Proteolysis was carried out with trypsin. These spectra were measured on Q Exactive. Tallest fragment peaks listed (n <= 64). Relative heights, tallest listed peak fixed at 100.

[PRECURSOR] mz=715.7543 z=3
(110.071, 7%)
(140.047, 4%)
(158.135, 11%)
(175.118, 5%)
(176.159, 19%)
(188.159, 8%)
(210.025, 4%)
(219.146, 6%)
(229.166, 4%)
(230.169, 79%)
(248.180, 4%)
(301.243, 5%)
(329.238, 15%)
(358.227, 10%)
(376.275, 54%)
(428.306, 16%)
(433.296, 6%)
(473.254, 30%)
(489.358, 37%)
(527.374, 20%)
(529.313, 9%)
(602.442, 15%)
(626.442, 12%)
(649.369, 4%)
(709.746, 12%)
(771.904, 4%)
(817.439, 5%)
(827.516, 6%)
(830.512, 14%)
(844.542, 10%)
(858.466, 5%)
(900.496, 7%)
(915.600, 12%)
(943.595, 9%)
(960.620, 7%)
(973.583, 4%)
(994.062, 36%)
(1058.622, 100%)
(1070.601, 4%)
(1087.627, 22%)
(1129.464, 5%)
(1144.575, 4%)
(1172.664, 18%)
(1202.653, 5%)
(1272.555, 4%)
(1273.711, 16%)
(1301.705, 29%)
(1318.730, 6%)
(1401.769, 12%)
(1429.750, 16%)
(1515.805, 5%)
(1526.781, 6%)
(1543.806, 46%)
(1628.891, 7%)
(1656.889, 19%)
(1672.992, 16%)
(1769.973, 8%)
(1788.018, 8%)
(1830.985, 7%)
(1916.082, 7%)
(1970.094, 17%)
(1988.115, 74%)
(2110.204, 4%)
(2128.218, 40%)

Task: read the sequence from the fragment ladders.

With m/z 715.7543 and charge 3+, the precursor has a neutral mass of 2144.241 Da.

y ions in order from the C-terminus, measured from water plus a proton (19.018):
y1 376.275: +357.257 = K(+229.16)
y2 489.358: +113.083 = L/I
y3 602.442: +113.084 = L/I
y5 844.542: +242.100 = a gap consistent with N + Q
y6 973.583: +129.041 = E
y7 1087.627: +114.044 = N
y8 1202.653: +115.026 = D
y10 1672.992: +470.339 = a gap consistent with K(+229.16) + L/I
y11 1788.018: +115.026 = D
Subtracting the last y ion from MH+: 357.23 = Q with the terminal +229.16

For the b series, read from the N-terminus and start from a proton (1.007):
b1 358.227: +357.220 = Q with the terminal +229.16
b2 473.254: +115.027 = D
b3 830.512: +357.258 = K(+229.16)
b4 943.595: +113.083 = L/I
b5 1058.622: +115.027 = D
b6 1172.664: +114.042 = N
b7 1301.705: +129.041 = E
b9 1543.806: +242.101 = a gap consistent with N + Q
b10 1656.889: +113.083 = L/I
b11 1769.973: +113.084 = L/I
Subtract the last b ion from the whole peptide (MH+, less water): 357.26 = K(+229.16)

Together the steps give (tmt)-QDK(tmt)LDNE[242.101]LLK(tmt), with each open stretch written as its mass. Any L could be I.

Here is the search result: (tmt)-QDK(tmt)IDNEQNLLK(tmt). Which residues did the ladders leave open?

242.101 Da is QN, whose residues add up to 242.102.
Calculated mass 2144.241 Da; observed 2144.241 Da.

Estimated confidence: secure
Identified fragments: intact tag = 230.169, b(1)+ = 358.227, y(1)+ = 376.275, b(2)+ = 473.254, y(2)+ = 489.358, y(3)+ = 602.442, y(9)-H2O++ = 649.369, p-H2O+++ = 709.746, y(5)-NH3+ = 827.516, b(3)+ = 830.512, y(5)+ = 844.542, a(4)+ = 915.600, b(4)+ = 943.595, y(6)+ = 973.583, b(5)+ = 1058.622, y(7)-NH3+ = 1070.601, y(7)+ = 1087.627, b(6)+ = 1172.664, y(8)+ = 1202.653, a(7)+ = 1273.711, b(7)+ = 1301.705, a(9)+ = 1515.805, b(9)-NH3+ = 1526.781, b(9)+ = 1543.806, a(10)+ = 1628.891, b(10)+ = 1656.889, y(10)+ = 1672.992, b(11)+ = 1769.973, y(11)+ = 1788.018